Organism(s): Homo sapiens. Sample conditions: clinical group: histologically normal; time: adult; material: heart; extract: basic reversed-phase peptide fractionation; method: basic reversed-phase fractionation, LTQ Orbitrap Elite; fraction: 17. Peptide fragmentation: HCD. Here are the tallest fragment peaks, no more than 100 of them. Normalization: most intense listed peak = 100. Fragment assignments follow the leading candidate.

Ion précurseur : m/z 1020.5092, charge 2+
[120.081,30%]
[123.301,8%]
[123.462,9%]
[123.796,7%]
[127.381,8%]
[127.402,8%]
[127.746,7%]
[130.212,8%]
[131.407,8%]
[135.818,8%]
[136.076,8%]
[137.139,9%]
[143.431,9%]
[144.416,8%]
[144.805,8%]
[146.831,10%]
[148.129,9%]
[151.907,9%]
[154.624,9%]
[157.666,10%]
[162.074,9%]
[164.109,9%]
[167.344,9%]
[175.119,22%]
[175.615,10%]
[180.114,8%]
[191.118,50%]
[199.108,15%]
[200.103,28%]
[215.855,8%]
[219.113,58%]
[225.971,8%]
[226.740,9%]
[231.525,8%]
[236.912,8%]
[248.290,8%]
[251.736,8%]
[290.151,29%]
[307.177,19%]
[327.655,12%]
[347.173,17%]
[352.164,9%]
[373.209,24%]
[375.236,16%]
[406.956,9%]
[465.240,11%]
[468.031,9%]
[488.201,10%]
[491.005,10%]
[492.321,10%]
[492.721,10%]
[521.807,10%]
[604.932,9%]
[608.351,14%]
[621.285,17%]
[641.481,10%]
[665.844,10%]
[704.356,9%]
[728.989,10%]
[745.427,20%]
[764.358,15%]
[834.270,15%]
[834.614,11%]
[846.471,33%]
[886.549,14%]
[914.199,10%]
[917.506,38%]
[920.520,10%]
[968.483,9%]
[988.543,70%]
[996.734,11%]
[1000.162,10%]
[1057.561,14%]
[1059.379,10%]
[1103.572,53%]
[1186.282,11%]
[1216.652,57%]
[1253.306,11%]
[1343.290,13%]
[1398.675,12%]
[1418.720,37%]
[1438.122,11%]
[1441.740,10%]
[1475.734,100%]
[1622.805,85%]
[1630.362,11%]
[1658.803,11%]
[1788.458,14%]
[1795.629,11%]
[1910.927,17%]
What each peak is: {"Imm-F": 120.081, "y1": 175.119, "a2": 191.118, "int(AQ)": 200.103, "b2": 219.113, "b3": 290.151, "int(FAQ)": 347.173, "y3": 375.236, "y6": 745.427, "y7": 846.471, "y8": 917.506, "y9": 988.543, "y10": 1103.572, "y11": 1216.652, "y13": 1418.720, "y14": 1475.734, "y15": 1622.805}
Sequence: AFAQFGSDLDAATQ(+0.98)QLLSR, low / AFAQFGSDLDAATQQ(+0.98)LLSR, low
Protein: ATP synthase F(1) complex subunit alpha, mitochondrial (ATP5F1A, P25705) | Protein positions: 445-463